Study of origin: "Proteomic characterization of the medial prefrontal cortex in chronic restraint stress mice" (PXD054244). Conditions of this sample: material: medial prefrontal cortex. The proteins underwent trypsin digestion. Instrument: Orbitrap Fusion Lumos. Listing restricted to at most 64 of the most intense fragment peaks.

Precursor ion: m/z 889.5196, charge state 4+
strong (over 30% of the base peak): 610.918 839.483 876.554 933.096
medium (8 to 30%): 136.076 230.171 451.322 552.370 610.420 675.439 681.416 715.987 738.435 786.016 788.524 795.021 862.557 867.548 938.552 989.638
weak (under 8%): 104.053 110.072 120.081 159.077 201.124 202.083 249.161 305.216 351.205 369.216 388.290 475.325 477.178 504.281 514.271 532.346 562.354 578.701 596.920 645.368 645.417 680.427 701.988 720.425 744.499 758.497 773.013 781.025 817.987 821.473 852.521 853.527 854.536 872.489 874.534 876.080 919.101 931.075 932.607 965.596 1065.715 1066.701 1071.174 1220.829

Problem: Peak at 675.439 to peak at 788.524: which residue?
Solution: The two peaks differ by 113.085; this matches leucine or isoleucine (L/I), residue mass 113.084.

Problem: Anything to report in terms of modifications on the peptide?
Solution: Yes. Mods: a TMTpro tag on the N-terminus, a TMTpro tag on K6 and a TMTpro tag on K25.

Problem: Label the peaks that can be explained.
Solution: 610.918: b6^2, 876.554: b11^2, 933.096: b12^2, 839.483: y5, 738.435: y4, 552.370: y2, 989.638: b13^2, 136.076: immonium Y, 795.021: b10^2, 451.322: y1, 786.016: b10-H2O^2, 715.987: b8^2, 681.416: y3, 938.552: y6, 867.548: b11-H2O^2, 788.524: b5, 675.439: b4, 744.499: b9^2, 305.216: tag ion, 1220.829: b6, 562.354: b3, 821.473: y5-H2O, 475.325: b2, 369.216: int(PLGT), 645.368: int(PLGTYI), 1071.174: b14^2, 202.083: int(SN), 104.053: immonium M, 720.425: y4-H2O, 201.124: int(LS), 159.077: int(GT)

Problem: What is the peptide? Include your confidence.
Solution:
1. (tmtpro)-GLSLLK(tmtpro)PLGTYILYGSSNMVTGETK(tmtpro): 99%